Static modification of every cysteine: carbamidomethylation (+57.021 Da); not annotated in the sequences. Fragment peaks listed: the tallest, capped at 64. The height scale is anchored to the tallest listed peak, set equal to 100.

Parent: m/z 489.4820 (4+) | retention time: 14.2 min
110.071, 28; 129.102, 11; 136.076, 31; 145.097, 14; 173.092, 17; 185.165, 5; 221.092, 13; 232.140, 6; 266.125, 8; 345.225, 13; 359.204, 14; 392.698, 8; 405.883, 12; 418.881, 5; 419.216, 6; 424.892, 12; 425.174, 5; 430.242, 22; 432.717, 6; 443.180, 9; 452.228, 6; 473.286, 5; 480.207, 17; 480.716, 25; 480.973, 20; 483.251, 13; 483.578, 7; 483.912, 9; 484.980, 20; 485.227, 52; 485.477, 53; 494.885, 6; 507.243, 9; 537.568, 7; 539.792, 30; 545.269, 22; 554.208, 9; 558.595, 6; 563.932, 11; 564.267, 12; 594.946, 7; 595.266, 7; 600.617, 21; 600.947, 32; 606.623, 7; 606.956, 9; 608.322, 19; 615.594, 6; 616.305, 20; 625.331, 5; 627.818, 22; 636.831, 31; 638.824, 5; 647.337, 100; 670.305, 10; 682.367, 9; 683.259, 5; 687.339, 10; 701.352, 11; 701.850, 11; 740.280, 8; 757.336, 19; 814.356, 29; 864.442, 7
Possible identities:
1. HQCQEGHFRSNTQLGR [near certain]
Molecular formula: C79H123N31O26S
Monoisotopic mass: 1953.8976 Da
Explained intensity: 39%
Bonds covered: 9 of 15
Measured neutral mass: 1953.899 Da
Order not fixed by the main ion series: C3-Q4, F8-T12, G15-R16
Annotated peaks:
H immonium	110.071
y2	232.140
b2	266.125
y3	345.225
y10(3+)	405.883
y11(3+)	424.892
y4	473.286
p-H2O(4+)	484.980
p-NH3(4+)	485.227
p-NH3(4+) iso1	485.477
b12(3+)	494.885
b13(3+)	537.568
y9(2+)	539.792
b4	554.208
y14(3+)	563.932
y14(3+) iso1	564.267
y15(3+)	606.623
y15(3+) iso1	606.956
y10(2+)	608.322
y11(2+)	636.831
b5	683.259
y12(2+)	701.352
y12(2+) iso1	701.850
b6	740.280

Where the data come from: The sample: run type: standard. The technique used to fragment the peptides was HCD. These are synthetic peptides, not a digest.